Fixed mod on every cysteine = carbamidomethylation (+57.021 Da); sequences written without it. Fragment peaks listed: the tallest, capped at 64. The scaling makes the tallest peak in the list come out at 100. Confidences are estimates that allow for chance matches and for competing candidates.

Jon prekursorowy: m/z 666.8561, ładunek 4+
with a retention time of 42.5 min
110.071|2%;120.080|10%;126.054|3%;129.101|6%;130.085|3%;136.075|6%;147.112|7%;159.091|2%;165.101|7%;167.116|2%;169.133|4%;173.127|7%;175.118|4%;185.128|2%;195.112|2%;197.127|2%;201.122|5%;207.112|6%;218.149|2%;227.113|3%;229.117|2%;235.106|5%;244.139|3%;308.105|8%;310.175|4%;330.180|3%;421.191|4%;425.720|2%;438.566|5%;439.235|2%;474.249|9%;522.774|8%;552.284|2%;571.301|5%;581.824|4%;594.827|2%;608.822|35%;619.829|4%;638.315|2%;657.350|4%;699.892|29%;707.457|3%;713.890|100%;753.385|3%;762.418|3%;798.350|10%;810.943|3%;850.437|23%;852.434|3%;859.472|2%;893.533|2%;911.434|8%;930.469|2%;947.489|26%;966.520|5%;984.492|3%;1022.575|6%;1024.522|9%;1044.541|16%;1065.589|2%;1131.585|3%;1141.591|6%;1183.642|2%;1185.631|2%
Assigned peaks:
175.12,y1
753.39,y7
850.44,y8
425.72,y8^2
947.49,y9
474.25,y9^2
1044.54,y10
522.77,y10^2
1141.59,y11
571.30,y11^2
619.83,y12^2
244.14,b2
852.43,b7
552.28,b10^2
608.82,b11^2
657.35,b12^2
438.57,b12^3
713.89,b13^2
762.42,b14^2
810.94,b15^2
859.47,b16^2
930.47,y9-NH3
227.11,b2-NH3
167.12,PP-CO internal
195.11,PP internal
120.08,immonium F
Match: SRPPEERPPGLPLPPPPPSSSAVFR (secure)
Modifications: none; Formula: C121H190N34O34; Calculated monoisotopic mass: 2663.4184 Da; Mass error: -8.7 ppm; Share of listed intensity explained: 61%; Backbone bonds with an ion: 12 of 24; Protein match: Protein PRRC2A (PRRC2A, P48634)

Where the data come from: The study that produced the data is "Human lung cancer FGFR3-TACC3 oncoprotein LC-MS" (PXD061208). The material is from Homo sapiens. Sample details: strain: A549; material: cell lysate immunoprecipitate; extract: anti-FLAG immunoprecipitation. Cleaved with trypsin. Precursors were fragmented using HCD; instrument: Orbitrap Exploris 480.